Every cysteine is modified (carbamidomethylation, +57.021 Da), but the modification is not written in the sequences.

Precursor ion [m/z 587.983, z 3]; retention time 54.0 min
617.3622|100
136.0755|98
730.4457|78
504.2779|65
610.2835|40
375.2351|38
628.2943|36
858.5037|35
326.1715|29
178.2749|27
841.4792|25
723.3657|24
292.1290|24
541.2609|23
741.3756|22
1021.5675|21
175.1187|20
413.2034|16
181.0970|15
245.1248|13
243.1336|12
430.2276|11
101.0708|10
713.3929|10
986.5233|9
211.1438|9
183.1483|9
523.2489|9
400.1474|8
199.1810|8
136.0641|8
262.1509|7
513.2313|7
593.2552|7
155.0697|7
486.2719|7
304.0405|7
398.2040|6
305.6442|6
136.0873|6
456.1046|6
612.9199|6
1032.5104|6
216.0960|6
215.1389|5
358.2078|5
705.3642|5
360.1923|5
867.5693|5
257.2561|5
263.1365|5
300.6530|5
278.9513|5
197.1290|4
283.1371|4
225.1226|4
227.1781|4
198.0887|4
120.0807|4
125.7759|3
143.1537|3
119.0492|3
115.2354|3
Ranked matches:
* PLDSQSIYQLIEISR (99%)
Molecular formula: C78H128N20O26 | Explained intensity: 78% | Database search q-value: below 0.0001 | From protein: Secretogranin-2 (SCG2, P13521) | Organism: Homo sapiens | Measured neutral mass: 1760.927 Da | Order not fixed by the main ion series: P1-L2
Annotated peaks: 175.1187 [y1], 262.1509 [y2], 375.2351 [y3], 504.2779 [y4], 617.3622 [y5], 730.4457 [y6], 858.5037 [y7], 1021.5675 [y8], 211.1438 [b2], 326.1715 [b3], 413.2034 [b4], 541.2609 [b5], 628.2943 [b6], 741.3756 [b7], 245.1248 [y2-17], 358.2078 [y3-17], 486.2719 [y4-18], 841.4792 [y7-17], 523.2489 [b5-18], 610.2835 [b6-18], 723.3657 [b7-18], 183.1483 [a2], 198.0887 [int SQ-18], 215.1389 [int IE-28], 216.0960 [int SQ], 225.1226 [int IE-18], 243.1336 [int IE], 292.1290 [int YQ], 101.0708 [imm. Q], 136.0755 [imm. Y]

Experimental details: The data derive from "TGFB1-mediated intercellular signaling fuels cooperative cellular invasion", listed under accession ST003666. The sample was taken from Homo sapiens. Sample details: material: conditioned medium; strain: leader subpopulation. Digestion was done with trypsin. Fragmentation by HCD; spectra measured on Thermo Orbitrap Fusion Lumos Tribrid.